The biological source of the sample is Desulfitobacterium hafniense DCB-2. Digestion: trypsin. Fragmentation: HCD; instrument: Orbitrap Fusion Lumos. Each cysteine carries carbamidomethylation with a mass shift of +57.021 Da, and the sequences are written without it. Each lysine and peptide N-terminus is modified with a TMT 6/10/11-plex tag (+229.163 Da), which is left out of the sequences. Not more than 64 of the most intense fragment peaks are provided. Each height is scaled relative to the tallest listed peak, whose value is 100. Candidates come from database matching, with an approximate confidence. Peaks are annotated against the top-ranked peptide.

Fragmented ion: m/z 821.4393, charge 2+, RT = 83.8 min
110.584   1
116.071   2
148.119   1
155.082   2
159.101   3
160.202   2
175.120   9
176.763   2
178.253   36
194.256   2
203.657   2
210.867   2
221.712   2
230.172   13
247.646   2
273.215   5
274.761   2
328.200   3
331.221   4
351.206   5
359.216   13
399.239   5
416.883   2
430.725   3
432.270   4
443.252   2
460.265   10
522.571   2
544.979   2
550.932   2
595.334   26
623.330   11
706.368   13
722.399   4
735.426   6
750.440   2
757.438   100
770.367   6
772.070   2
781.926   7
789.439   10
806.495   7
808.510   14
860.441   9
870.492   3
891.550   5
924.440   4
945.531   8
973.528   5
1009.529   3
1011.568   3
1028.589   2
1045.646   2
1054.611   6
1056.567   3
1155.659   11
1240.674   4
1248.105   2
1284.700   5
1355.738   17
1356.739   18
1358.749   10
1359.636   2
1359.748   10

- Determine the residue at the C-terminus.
  That is arginine (R).

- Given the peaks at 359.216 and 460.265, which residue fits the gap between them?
  Peak-to-peak difference 101.049; matches threonine (T), residue mass 101.048.

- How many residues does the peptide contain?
  The peptide is 12 residues long.

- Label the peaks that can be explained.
  - 175.120: y1
- 359.216: b1
- 460.265: b2
- 623.330: b3
- 770.367: b4
- 924.440: b6
- 328.200: y3-NH3
- 351.206: y6-NH3^2
- 808.510: y8-CH4SO
- 706.368: b4-CH4SO
- 860.441: b6-CH4SO
- 973.528: b7-CH4SO
- 331.221: a1
- 432.270: a2
- 595.334: a3
- 789.439: p-CH4SO^2
- 230.172: whole tag

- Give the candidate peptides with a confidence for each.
  ETYM[Oxidation]PGIM[Oxidation]LAVR
Estimated confidence: secure

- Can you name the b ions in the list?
  b1, b2, b3, b4 and b6.

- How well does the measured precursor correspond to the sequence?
  The m/z should be 821.4307 in theory, so the error is +10.4 ppm.

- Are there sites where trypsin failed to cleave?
  No, none.